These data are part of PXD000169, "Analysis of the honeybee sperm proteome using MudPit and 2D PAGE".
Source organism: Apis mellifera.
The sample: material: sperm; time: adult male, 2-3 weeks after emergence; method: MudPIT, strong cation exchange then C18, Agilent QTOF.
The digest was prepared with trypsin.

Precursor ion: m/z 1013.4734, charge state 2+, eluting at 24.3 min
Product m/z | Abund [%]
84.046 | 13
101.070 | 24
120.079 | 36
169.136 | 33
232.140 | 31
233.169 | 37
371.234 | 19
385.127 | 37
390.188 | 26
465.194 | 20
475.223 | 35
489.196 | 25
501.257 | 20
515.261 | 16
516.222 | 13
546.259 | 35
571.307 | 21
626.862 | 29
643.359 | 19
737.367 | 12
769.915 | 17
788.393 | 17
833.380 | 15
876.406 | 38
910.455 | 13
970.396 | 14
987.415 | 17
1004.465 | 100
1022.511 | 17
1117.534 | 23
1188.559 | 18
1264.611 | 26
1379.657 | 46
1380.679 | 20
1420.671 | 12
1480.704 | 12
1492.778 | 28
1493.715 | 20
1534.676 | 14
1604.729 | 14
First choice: SGFGGQLDFIQGAAMAQDGR
Chance of being right: 0.90
Theoretical neutral mass: 2024.9374 Da
Precursor error: -2.6 ppm
Bonds covered: 9 of 19
Protein match: Uncharacterized protein LOC409179 (409179, A0A7M7R3E7)
Protein positions: 370-389
Protein's organism: Apis mellifera
Neutral mass: 2024.932 Da
Peaks accounted for:
* 232.140 = y2
* 475.223 = y4
* 546.259 = y5
* 876.406 = y9
* 1004.465 = y10
* 1117.534 = y11
* 1264.611 = y12
* 1379.657 = y13
* 1492.778 = y14
* 1022.511 = b10
* 1480.704 = b15
* 987.415 = y10-17
* 516.222 = b6-18
* 1534.676 = b16-17
* 84.046 = imm Q-17
* 101.070 = imm Q
* 120.079 = imm F
* 1380.679 = y13 isotope